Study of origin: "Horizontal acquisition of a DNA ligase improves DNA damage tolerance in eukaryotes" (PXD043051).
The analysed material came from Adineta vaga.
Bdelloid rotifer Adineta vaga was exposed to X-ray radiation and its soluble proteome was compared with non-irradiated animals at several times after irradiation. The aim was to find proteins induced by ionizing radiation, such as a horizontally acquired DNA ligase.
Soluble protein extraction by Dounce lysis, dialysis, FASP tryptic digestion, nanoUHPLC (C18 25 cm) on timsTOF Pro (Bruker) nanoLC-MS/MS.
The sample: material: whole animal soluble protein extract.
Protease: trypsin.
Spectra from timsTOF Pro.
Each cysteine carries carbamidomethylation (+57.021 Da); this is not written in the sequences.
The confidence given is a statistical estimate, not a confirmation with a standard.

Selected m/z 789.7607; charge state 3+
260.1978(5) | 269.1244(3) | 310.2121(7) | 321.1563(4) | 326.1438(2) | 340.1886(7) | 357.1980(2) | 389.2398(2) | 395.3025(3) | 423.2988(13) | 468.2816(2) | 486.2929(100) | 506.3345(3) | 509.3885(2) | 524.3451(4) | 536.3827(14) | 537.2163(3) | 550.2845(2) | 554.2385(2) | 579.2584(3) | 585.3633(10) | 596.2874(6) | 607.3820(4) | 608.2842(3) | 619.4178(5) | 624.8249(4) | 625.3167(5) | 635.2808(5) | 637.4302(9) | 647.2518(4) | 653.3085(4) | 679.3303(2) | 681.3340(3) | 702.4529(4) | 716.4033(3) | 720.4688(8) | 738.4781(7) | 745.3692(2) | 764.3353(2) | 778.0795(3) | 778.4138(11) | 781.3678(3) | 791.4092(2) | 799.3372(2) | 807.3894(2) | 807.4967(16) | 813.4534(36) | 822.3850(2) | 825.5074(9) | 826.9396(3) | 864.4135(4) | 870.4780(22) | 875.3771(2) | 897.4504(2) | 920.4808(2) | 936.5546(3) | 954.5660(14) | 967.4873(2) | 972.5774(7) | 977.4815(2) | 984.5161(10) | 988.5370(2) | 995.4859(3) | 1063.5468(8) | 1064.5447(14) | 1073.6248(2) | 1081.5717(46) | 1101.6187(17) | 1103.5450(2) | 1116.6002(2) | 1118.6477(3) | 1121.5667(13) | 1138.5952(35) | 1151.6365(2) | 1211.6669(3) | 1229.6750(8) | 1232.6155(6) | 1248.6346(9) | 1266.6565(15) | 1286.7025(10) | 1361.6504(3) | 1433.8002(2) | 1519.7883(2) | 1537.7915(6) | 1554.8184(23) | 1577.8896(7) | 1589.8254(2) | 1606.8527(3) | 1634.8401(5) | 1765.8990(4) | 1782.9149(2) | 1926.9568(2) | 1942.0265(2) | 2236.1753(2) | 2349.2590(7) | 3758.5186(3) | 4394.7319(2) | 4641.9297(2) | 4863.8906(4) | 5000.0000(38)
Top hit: LPVILTTSFEQGPNGPMVPELK
Reliability: likely, 70%
Not ruled out: LPVILTTSFEQGPNGPMVPEIK (long shot, 30%)
The I/L forms fit the peaks equally well.
Fragment matches (best match): {"y4": 486.2929, "y10": 1081.5717, "y7": 813.4534, "y11": 1138.5952, "b15": 1554.8184, "y8": 870.4780, "b10": 1101.6187, "b8-H2O": 807.4967, "y12": 1266.6565, "b9-H2O": 954.5660, "b5": 536.3827, "y10-NH3": 1064.5447, "b4": 423.2988, "y11-NH3": 1121.5667, "y9": 984.5161, "y5": 585.3633, "b12": 1286.7025, "b8": 825.5074, "b6": 637.4302, "y12-H2O": 1248.6346, "b7-H2O": 720.4688, "b11": 1229.6750, "b9": 972.5774, "int PEL": 340.1886, "b3": 310.2121, "b7": 738.4781, "int PNGPMV": 596.2874, "b15-NH3": 1537.7915, "y2": 260.1978, "b6-H2O": 619.4178, "y12-NH3^2": 625.3167, "b16-NH3": 1634.8401, "y12-H2O^2": 624.8249, "int PVILT": 524.3451, "b17-NH3": 1765.8990, "int GPN": 269.1244, "a4": 395.3025, "b11-H2O": 1211.6669, "y6": 716.4033, "y18-H2O": 1926.9568, "a10": 1073.6248, "y21-H2O": 2236.1753, "int GPNG": 326.1438, "y3": 389.2398, "y9-NH3": 967.4873, "y4-H2O": 468.2816, "b17": 1782.9149}